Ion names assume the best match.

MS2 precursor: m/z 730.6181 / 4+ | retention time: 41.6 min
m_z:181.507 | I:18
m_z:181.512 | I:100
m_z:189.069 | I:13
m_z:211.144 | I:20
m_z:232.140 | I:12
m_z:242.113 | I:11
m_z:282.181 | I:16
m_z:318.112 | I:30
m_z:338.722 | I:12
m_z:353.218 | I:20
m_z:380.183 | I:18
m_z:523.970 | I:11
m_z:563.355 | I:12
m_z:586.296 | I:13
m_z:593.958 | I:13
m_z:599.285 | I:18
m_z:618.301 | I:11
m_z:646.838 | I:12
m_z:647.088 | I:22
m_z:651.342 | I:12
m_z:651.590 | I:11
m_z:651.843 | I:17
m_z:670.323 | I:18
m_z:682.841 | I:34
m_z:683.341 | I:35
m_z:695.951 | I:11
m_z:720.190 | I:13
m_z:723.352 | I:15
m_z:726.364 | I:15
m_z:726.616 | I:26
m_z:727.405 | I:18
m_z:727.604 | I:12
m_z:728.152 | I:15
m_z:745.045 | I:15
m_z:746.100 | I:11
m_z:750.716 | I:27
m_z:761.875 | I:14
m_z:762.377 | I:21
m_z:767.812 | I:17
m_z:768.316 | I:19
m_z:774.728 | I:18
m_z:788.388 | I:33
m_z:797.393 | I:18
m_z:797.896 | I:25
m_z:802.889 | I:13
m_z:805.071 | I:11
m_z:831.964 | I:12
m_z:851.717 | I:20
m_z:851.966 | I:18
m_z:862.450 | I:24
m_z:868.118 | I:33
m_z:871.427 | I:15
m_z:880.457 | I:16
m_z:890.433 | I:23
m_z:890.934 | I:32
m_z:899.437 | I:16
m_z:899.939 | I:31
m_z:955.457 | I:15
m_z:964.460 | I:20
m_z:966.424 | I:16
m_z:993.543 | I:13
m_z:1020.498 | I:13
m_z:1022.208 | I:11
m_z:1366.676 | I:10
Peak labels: y2 +GR (232.140), y6 (586.296), y7 +H (723.352), y13(2+) (682.841), y15(2+) +SA (761.875), y16(2+) +A (797.393), y18(2+) +GF (899.437), y20(2+) +LE (1020.498), y22(3+) +PL (750.716), y26(3+) (868.118), y26(4+) (651.342), b2 +MG (189.069), b3 +E (318.112), b6 +PLA (599.285), b7 +A (670.323), b9 +PL (880.457), b10 +L (993.543), y16-18(2+) (788.388), b9-18 (862.450), precursor-17(4+) (726.364), internal PLA (282.181), internal PLAA (353.218), internal PLAAPL (563.355), y26(4+) isotope (651.590), y26(4+) 2nd isotope (651.843), y13(2+) isotope (683.341), precursor-17(4+) isotope (726.616), y15(2+) isotope (762.377), y16(2+) isotope (797.896), y18(2+) isotope (899.939)
Proposed peptides:
1. MGEPLAAPLLEGFASAPVTC(cam)LAHAGPEGR [0.90]
PTMs: carbamidomethylation on C20
Molecular formula: C128H203N35O39S2
Monoisotopic mass: 2918.4419 Da
Precursor error: +0.5 ppm
Intensity explained: 50%
Backbone bonds with an ion: 13 of 28
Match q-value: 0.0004
Neutral mass: 2918.443 Da
Order not shown by the fragments: M1-G2, P4-A6, P8-L9, G12-F13, S15-A16, P17-A22, A24-E27, G28-R29

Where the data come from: The sample was obtained from Chlamydomonas reinhardtii. Experimental condition: strain: CC-4422 (dhc1b-3, mt+); genotype: dhc1b-3 temperature-sensitive dynein-2 heavy chain mutant; material: cilia; treatment: 34 °C for 10 hours, in situ DSSO cross-linking; medium: Tris-acetate-phosphate (TAP); extract: DSSO cross-linked peptides, size exclusion chromatography fraction; fraction: SEC A4. Proteins were proteolysed with trypsin. Mass spectrometer used: Orbitrap Eclipse.